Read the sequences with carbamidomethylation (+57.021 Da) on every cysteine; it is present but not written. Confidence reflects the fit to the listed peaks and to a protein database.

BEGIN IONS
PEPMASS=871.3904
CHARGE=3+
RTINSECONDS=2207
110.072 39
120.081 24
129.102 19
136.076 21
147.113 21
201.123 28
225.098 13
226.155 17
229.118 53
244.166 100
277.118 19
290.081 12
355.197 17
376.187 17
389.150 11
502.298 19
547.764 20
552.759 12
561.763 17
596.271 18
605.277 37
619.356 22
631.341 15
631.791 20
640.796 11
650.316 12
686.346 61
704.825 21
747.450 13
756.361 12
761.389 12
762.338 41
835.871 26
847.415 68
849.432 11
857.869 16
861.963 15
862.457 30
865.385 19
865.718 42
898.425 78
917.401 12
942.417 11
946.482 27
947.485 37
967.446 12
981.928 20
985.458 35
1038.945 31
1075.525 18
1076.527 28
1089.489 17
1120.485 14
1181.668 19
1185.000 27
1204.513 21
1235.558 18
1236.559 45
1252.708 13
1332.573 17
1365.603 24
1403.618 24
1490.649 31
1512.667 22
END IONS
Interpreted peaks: 147.11 (y1), 244.17 (y2), 650.32 (y5), 942.42 (y7), 1089.49 (y8), 1204.51 (y9), 1332.57 (y10), 1403.62 (y11), 1490.65 (y12), 857.87 (y14++), 686.35 (b6), 898.43 (b8), 985.46 (b9), 561.76 (b10++), 605.28 (b11++), 640.80 (b12++), 704.83 (b13++), 762.34 (b14++), 835.87 (b15++), 917.40 (b16++), 981.93 (b17++), 1038.95 (b18++), 1120.49 (b19++), 1185.00 (b20++), 129.10 (y1-H2O), 226.16 (y2-H2O), 355.20 (y3-H2O), 967.45 (b9-H2O), 552.76 (b10-H2O++), 596.27 (b11-H2O++), 631.79 (b12-H2O++), 865.39 (parent-H2O+++), 865.72 (parent-NH3+++), 225.10 (internal SH), 110.07 (imm H), 120.08 (imm F), 136.08 (imm Y)
First choice: TRDEALPDSHSAQDFYENYEPK, 99%
Mods: none
Molecular formula: C113H162N30O42
Calculated monoisotopic mass: 2611.1463 Da
Precursor error: +1.2 ppm
Explained intensity: 61%
Likely also present: VEFECEVSEEGAQVK [z=2] - 229.12 (b2), 376.19 (b3), 502.30 (y5), 631.34 (y6), 847.42 (y8), 946.48 (y9), 1075.53 (y10), 1235.56 (y11)

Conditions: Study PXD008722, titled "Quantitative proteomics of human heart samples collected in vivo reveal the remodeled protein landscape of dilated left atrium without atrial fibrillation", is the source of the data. This one is from Homo sapiens. Tissue homogenized, TCA precipitated, reduced/alkylated, Lys-C/trypsin in-solution digest, C18 SepPak desalting, high-pH reversed-phase prefractionation into 12 fractions; nano-LC C18 1 h gradient, Q Exactive HF, positive ESI, data-dependent Top12 HCD. Recorded for this sample: material: right atrium biopsy; clinical group: mitral valve regurgitation; fraction: 7. Protease: trypsin. Fragmentation by HCD.